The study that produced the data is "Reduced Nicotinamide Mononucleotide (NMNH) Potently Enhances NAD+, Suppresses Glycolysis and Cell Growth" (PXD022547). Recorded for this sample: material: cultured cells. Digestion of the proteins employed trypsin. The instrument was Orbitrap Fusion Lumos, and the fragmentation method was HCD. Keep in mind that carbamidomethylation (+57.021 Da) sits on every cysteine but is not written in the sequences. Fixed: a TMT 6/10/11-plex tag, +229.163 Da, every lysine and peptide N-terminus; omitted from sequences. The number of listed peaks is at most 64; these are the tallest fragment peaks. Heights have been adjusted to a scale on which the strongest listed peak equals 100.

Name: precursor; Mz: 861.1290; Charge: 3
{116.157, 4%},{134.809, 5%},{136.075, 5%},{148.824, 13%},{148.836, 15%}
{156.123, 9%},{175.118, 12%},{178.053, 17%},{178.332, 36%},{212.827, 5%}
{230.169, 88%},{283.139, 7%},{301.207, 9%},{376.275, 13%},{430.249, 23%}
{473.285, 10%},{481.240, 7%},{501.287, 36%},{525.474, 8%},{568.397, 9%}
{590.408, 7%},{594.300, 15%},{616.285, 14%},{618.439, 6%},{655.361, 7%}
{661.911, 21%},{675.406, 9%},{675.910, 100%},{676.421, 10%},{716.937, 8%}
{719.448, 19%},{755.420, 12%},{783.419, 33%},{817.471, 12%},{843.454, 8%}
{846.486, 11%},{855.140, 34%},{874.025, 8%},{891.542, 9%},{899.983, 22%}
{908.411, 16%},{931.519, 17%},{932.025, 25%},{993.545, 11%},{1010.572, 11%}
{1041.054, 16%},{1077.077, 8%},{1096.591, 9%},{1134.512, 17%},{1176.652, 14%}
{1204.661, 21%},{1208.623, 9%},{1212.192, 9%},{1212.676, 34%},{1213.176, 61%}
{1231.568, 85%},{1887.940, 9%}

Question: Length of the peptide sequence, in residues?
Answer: Peptide length = 20 residues.

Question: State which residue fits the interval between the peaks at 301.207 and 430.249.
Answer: Subtraction gives 129.042, which matches the residue mass of glutamate (E) (129.043).

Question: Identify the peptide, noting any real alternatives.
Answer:
1. AEAPGQPLKPPEGQEGFSQR - confident

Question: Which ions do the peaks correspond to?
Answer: 175.118 y1 | 230.169 whole tag | 283.139 int(PGQ) | 301.207 b1 | 430.249 b2 | 501.287 b3 | 568.397 int(PLK) | 594.300 y5 | 616.285 y11++ | 655.361 b5 | 675.910 b9++ | 755.420 a6 | 783.419 b6 | 899.983 y14++ | 993.545 b8 | 1041.054 y17++ | 1096.591 b17++ | 1134.512 y10 | 1231.568 y11

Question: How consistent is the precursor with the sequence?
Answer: The calculated value is m/z 861.1307, and the resulting error is -1.9 ppm.

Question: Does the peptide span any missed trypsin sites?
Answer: No, none.

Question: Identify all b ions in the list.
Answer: b1, b2, b3, b5, b6, b8, b9 and b17.